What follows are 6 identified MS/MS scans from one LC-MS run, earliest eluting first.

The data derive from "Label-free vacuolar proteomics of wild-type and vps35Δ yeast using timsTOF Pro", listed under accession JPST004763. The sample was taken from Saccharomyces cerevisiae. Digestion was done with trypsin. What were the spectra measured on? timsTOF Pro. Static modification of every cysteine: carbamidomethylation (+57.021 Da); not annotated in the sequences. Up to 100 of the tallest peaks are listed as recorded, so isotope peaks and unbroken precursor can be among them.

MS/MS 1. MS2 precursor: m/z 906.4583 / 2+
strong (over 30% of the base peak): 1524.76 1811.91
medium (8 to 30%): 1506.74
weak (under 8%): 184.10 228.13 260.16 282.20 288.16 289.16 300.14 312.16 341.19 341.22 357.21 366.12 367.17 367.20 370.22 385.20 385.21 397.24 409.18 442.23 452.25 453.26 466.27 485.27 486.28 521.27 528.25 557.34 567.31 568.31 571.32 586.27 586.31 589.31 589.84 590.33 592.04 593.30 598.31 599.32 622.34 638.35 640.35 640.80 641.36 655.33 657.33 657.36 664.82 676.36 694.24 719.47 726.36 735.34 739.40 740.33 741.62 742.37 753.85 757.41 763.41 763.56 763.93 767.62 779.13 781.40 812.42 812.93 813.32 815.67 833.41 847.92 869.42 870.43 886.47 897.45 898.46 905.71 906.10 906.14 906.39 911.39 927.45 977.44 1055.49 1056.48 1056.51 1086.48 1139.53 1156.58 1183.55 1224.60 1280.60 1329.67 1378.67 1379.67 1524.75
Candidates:
  TSVPVTATQGSGHEDVVK - high
Chemical formula: C76H126N22O29 | From protein: Uncharacterized protein YHR097C (YHR097C, P38809) | Protein's organism: Saccharomyces cerevisiae | Order taken from the database: T1-S2, T6-A7, S11-H13, E14-V17
Fragment ions: [(260.16, "a3"), (288.16, "b3"), (357.21, "a4"), (367.20, "b4-H2O"), (385.21, "b4"), (466.27, "b5-H2O"), (567.31, "b6-H2O"), (568.31, "b6-H2O iso1"), (571.32, "y5-H2O"), (589.31, "y5"), (638.35, "b7-H2O"), (664.82, "y13^2"), (739.40, "b8-H2O"), (757.41, "b8"), (812.42, "y16^2"), (812.93, "y16^2 iso1"), (833.41, "b17^2"), (870.43, "y8"), (897.45, "precursor-H2O^2"), (927.45, "y9"), (1139.53, "y11-NH3"), (1156.58, "y11"), (1506.74, "y15-H2O"), (1524.76, "y15"), (1811.91, "precursor")]

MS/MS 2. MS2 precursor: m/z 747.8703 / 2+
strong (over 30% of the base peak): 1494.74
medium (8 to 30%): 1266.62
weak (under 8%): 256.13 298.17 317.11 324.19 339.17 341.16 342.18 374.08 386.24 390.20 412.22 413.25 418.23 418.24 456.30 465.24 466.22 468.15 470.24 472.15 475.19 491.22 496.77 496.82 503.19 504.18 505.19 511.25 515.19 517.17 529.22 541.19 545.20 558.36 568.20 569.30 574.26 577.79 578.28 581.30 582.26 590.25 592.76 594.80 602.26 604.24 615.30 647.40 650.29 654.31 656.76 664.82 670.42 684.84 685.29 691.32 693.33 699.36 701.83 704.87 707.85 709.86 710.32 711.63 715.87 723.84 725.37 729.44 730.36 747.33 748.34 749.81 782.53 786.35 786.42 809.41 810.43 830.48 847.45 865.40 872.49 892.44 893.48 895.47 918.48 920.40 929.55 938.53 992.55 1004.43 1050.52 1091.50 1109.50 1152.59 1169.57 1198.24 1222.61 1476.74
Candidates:
  LDNCVM[Oxidation]TSQGILK - high
Chemical formula: C61H107N17O22S2 | From protein: Serine/threonine-protein kinase HRK1 (HRK1, Q08732) | Protein's organism: Saccharomyces cerevisiae | Order taken from the database: M6-S8, Q9-K13
Fragment ions: [(496.77, "y9^2"), (503.19, "b4"), (558.36, "y5"), (602.26, "b5"), (691.32, "y12^2"), (715.87, "precursor-CH4SO^2"), (786.35, "b7-CH4SO"), (893.48, "y8"), (992.55, "y9"), (1152.59, "y10"), (1266.62, "y11")]

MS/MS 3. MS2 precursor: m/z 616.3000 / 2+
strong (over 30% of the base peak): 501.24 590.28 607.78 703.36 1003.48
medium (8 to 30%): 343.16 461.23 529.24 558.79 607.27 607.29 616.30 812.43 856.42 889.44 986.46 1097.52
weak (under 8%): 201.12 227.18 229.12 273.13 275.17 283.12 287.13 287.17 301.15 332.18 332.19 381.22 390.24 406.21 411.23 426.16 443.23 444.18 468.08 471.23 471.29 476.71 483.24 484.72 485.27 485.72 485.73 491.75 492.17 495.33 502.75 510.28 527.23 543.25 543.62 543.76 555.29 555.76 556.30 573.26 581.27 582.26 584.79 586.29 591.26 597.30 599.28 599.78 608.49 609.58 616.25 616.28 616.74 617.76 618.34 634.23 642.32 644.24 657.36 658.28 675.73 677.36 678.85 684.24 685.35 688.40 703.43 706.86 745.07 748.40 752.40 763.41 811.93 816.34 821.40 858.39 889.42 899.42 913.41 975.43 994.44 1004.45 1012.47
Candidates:
  DLNWLEEGQK - very high
Chemical formula: C54H82N14O19 | From protein: Phosphatidylinositol 4-phosphate 5-kinase MSS4 (MSS4, P38994) | Protein's organism: Saccharomyces cerevisiae | Order taken from the database: Q9-K10
Fragment ions: [(201.12, "a2"), (229.12, "b2"), (275.17, "y2"), (287.13, "y5-NH3^2"), (332.19, "y3"), (343.16, "b3"), (443.23, "y4-H2O"), (444.18, "EEGQ internal"), (461.23, "y4"), (501.24, "a4"), (529.24, "b4"), (543.25, "NWLE internal"), (558.79, "y9^2"), (590.28, "y5"), (607.29, "precursor-H2O^2"), (607.78, "precursor-NH3^2"), (616.30, "precursor^2"), (642.32, "b5"), (685.35, "y6-H2O"), (703.36, "y6"), (889.44, "y7"), (986.46, "y8-NH3"), (1003.48, "y8")]

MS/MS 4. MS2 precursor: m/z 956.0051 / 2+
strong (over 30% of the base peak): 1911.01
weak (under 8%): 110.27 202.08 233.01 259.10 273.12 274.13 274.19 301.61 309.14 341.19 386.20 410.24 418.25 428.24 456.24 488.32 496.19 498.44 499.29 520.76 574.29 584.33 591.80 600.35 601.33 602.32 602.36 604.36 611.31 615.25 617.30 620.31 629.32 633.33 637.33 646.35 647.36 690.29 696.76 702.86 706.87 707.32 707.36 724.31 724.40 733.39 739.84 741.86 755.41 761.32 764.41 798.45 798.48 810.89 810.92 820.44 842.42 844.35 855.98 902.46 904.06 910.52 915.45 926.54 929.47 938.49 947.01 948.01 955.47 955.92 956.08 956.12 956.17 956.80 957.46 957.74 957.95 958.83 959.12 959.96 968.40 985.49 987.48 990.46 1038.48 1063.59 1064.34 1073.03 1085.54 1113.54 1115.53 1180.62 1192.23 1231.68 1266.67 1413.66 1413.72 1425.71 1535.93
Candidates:
  SNALLFSDHQPVNLTVR - high
Chemical formula: C84H135N25O26 | From protein: Phosphatidylinositol 4,5-bisphosphate 5-phosphatase INP54 (INP54, Q08227) | Protein's organism: Saccharomyces cerevisiae | Order taken from the database: S1-N2, P11-V12, L14-T15, V16-R17
Fragment ions: [(202.08, "b2"), (273.12, "b3"), (274.19, "y2"), (386.20, "b4"), (488.32, "y4"), (499.29, "b5"), (602.36, "y5"), (629.32, "b6-NH3"), (633.33, "y11^2"), (646.35, "b6"), (706.87, "y12^2"), (733.39, "b7"), (798.48, "y7"), (810.89, "b15-NH3^2"), (926.54, "y8"), (947.01, "precursor-H2O^2"), (1063.59, "y9"), (1085.54, "a10"), (1113.54, "b10"), (1911.01, "precursor")]

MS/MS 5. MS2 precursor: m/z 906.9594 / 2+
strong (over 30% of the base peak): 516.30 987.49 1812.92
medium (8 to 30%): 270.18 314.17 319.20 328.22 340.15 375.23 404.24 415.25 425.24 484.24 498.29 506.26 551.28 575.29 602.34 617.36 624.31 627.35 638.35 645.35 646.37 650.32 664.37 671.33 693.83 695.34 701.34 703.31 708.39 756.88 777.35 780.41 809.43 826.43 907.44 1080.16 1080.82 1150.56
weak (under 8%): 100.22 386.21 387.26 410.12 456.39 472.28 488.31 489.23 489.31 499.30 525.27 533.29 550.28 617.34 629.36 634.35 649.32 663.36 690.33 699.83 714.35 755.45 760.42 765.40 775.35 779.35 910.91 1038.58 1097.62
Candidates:
  STLLTFYPLSDAYHGK - high
Chemical formula: C85H125N19O25 | From protein: Nucleoporin NUP120 (NUP120, P35729) | Protein's organism: Saccharomyces cerevisiae | Order taken from the database: S1-L4, P8-L9, A12-K16
Fragment ions: [(328.22, "TLL internal"), (415.25, "b4"), (484.24, "PLSDA internal"), (488.31, "a5"), (498.29, "b5-H2O"), (499.30, "b5-H2O iso1"), (516.30, "b5"), (525.27, "LTFY internal"), (575.29, "y5"), (645.35, "b6-H2O"), (649.32, "y11^2"), (663.36, "b6"), (690.33, "y6"), (699.83, "y12^2"), (777.35, "y7"), (826.43, "b7"), (987.49, "y9"), (1150.56, "y10")]

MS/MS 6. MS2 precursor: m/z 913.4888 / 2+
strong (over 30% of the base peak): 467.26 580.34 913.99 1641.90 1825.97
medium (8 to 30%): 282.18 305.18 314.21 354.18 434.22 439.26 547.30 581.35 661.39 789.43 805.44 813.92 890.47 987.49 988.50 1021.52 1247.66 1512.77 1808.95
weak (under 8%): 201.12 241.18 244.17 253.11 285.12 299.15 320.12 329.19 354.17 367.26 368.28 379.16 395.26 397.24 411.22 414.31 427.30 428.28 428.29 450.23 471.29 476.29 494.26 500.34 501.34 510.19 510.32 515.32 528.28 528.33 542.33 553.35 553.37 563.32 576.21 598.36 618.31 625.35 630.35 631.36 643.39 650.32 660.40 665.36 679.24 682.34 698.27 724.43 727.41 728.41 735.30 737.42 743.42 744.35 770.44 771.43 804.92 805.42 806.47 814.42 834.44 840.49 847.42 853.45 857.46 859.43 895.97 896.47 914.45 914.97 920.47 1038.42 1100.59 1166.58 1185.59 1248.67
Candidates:
  SLLLTNYMTELLEASK - high
Chemical formula: C81H136N18O27S | From protein: Kynureninase (BNA5, Q05979) | Protein's organism: Saccharomyces cerevisiae | Order taken from the database: S1-L2, N6-Y7, A14-K16
Fragment ions: [(201.12, "b2"), (305.18, "y3"), (314.21, "b3"), (379.16, "TNY internal"), (427.30, "b4"), (434.22, "y4"), (500.34, "a5"), (510.32, "b5-H2O"), (528.33, "b5"), (547.30, "y5"), (625.35, "b6-NH3"), (660.40, "y6"), (771.43, "y7-H2O"), (789.43, "y7"), (804.92, "y14-NH3^2"), (805.44, "b7"), (890.47, "y8"), (1021.52, "y9"), (1166.58, "b10"), (1512.77, "y13"), (1825.97, "precursor")]